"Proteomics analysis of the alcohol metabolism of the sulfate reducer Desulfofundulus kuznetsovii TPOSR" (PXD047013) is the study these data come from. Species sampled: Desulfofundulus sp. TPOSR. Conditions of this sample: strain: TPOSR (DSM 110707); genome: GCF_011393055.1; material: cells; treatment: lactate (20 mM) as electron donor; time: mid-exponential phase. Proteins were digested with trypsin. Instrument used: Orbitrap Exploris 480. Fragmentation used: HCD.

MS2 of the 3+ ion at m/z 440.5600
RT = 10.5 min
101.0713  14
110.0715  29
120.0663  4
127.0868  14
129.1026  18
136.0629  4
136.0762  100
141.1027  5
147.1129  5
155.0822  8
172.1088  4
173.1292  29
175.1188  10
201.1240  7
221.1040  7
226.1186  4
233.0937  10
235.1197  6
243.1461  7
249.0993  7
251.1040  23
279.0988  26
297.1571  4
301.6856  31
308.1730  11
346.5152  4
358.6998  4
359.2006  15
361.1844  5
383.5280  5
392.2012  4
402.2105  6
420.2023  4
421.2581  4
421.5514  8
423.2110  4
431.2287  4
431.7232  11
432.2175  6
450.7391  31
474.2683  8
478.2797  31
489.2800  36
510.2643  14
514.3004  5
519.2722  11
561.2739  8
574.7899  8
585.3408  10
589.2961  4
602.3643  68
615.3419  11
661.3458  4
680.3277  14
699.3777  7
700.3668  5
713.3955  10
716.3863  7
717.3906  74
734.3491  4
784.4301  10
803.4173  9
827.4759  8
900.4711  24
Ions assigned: {"101.07": "Imm-Q", "110.07": "Imm-H", "127.09": "a2", "155.08": "b2", "175.12": "y1", "308.17": "y5++", "346.52": "y9+++", "358.70": "y6++", "402.21": "y7++", "420.20": "b4", "421.26": "y3", "421.55": "y11+++", "450.74": "y8++", "478.28": "y4", "510.26": "y9-H2O++", "519.27": "y9++", "574.79": "y10-NH3++", "615.34": "y5", "716.39": "y6", "803.42": "y7", "900.47": "y8"}
Proposed sequence: GPQHPSTHGVFR
Probability: 0.99
Monoisotopic mass: 1318.6531 Da | Share of listed intensity explained: 29% | Cleavages seen: 10 of 11 | Cleavage: one end was not made by the enzyme | Residues the ladder does not order: V10-F11